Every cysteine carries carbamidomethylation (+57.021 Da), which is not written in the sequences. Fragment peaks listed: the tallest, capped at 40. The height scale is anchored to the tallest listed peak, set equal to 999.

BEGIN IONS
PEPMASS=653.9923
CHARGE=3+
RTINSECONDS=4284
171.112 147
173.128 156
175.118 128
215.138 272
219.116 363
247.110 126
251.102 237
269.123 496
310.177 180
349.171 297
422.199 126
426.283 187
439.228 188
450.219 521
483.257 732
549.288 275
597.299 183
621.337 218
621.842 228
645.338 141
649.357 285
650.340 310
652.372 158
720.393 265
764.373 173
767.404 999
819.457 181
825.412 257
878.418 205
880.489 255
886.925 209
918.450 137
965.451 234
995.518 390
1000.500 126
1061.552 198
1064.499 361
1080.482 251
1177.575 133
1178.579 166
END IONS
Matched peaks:
b2	171.112
y3	349.171
b4	426.283
y4	450.219
y5	549.288
y6	650.340
b6	652.372
y7	764.373
b7	767.404
y8	878.418
b8	880.489
y16-NH3²⁺	886.925
y9	965.451
b9	995.518
y10	1080.482
b11-H2O	1178.579
Putative IDs:
- GIVRPEDIDSNNTVTSDK (prob. 99%)
Modifications: none | Mass error: +0.3 ppm | Matched intensity: 46% | Cleavages seen: 12 of 17 | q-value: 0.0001 | Protein: Flagellar L-ring protein (flgH, O67609) | Position in protein: 166-183 | Observed mass: 1958.955 Da | Residues whose order the peaks leave open: G1-I2, V3-R4, P5-E6, S16-K18

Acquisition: Source species: Aquifex aeolicus. Peptides were generated by digestion with trypsin. Instrument: Q Exactive (fragmentation by HCD).